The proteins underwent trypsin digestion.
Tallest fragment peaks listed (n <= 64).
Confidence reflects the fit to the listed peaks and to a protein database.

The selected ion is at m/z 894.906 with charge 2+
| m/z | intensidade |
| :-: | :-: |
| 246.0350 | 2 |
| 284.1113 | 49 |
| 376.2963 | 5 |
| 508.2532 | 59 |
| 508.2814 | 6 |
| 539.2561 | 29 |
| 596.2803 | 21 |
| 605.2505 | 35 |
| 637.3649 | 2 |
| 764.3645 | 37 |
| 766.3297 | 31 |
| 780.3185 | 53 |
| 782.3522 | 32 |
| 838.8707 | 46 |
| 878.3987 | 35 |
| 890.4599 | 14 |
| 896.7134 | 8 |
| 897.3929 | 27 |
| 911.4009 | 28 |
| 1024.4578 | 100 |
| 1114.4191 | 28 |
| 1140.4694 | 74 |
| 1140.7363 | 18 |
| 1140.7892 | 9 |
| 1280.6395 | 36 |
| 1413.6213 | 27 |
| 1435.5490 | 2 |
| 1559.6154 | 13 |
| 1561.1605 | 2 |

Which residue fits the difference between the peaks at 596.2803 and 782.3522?
Peak-to-peak difference 186.0719; matches tryptophan (W), residue mass 186.0793.

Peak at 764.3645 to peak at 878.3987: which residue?
Measured gap 114.0342 versus residue mass 114.0429: a match to asparagine (N).

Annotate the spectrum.
  539.2561 y4+
  596.2803 y5+
  782.3522 y6+
  911.4009 y7+
  1140.4694 y9+
  764.3645 b6+
  878.3987 b7+
  1413.6213 b11+
  1559.6154 y12-NH3+
  780.3185 y12-NH3++

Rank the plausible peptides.
IVSWYDNEWGYSNR, probability 99%

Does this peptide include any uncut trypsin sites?
There are none.

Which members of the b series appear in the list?
b6, b7 and b11.

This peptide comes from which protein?
Glyceraldehyde-3-phosphate dehydrogenase (Q6XZF3), residues 313 to 326 (not unique: other genes encoding it, 1).